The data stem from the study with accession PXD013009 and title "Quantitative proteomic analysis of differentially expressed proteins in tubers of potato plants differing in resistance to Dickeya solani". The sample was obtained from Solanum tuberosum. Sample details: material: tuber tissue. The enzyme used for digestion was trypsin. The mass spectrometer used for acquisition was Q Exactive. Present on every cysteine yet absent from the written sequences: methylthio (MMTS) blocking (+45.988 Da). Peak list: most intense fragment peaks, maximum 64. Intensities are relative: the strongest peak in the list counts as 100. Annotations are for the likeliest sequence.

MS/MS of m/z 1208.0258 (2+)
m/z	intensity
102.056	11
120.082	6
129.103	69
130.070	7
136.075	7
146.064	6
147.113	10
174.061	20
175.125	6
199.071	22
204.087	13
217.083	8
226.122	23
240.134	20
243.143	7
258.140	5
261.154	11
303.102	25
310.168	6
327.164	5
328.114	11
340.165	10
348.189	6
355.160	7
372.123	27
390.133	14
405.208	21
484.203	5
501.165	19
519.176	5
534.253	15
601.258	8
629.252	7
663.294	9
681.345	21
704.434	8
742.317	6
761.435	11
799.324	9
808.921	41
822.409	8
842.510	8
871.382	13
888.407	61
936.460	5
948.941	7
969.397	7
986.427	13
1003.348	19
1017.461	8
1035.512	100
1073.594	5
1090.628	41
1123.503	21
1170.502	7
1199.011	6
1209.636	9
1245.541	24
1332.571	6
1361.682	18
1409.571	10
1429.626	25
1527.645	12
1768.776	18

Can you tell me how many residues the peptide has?
The peptide is 21 residues long.

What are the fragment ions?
{"y1 +K": 147.113, "y2 +N": 261.154, "y3 +S": 348.189, "y4 +G": 405.208, "y5 +E": 534.253, "y6 +E": 663.294, "y8 +PQ": 888.407, "y11 +PME": 1245.541, "y12 +S": 1332.571, "y13 +P": 1429.626, "y16 +PQN": 1768.776, "y17++ +K": 948.941, "b1 +(+42.01)-M": 174.061, "b2 +E": 303.102, "b3 +S": 390.133, "b4 +E": 519.176, "b8": 986.427, "b10 +PS": 1170.502, "b13 +PME": 1527.645, "y1-H2O": 129.103, "y2-H2O": 243.143, "y8-NH3": 871.382, "b3-H2O": 372.123, "b4-H2O": 501.165, "b8-NH3": 969.397, "a1": 146.064, "p-H2O++": 1199.011, "internal ES-H2O": 199.071, "internal ES": 217.083, "internal EPQ": 355.160, "internal EPQE": 484.203, "immonium E": 102.056}

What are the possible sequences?
(+42.01)-MESEKPQNPSPMEPQEEGSNK (0.99)